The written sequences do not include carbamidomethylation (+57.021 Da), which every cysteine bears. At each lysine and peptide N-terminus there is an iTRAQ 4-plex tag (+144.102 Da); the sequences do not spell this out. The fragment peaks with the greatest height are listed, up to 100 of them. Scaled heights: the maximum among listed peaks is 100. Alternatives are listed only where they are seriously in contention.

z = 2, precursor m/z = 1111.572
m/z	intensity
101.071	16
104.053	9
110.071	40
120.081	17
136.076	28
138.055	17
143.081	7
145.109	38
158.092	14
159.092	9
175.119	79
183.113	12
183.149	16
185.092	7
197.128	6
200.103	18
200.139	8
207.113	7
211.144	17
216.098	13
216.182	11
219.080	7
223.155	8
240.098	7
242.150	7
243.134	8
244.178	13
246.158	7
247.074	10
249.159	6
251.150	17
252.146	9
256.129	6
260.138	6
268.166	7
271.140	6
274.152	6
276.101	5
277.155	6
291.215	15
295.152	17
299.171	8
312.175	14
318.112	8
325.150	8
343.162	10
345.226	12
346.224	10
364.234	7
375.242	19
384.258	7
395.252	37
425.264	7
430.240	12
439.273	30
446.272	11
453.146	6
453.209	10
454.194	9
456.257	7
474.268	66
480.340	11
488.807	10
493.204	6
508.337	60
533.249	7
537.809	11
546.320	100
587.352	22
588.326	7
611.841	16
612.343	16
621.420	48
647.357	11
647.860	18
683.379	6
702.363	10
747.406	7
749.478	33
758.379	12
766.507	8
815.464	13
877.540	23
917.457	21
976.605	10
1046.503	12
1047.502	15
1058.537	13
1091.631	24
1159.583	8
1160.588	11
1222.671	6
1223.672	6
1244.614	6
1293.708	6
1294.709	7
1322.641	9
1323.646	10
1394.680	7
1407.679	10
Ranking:
  VTEILDYWGANSGPLTWR [good, 90%]
PTMs: only the fixed ones | Formula: C100[13C]3H152N25[15N]O29 | Bonds covered: 8 of 17 | Observed mass: 2221.129 Da | Stretches of unproven order: L5-D6, G9-W17
Assigned peaks:
  175.119 y1
  474.268 b3
  145.109 intact tag
  136.076 imm(Y)
  587.352 b4
  158.092 y1-NH3
  815.464 b6
  244.178 b1
  1058.537 y10
  345.226 b2
  216.182 a1
  446.272 a3
  1407.679 y12
  159.092 imm(W)
  268.166 int GPL
  456.257 b3-H2O
  1244.614 y11

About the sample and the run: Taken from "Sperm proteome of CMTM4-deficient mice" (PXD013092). The sample is from Mus musculus. Sample details: material: sperm; itraq mix: Cmtm4 knockout and wild type. Protease for the digest: trypsin. Data were collected on Q Exactive.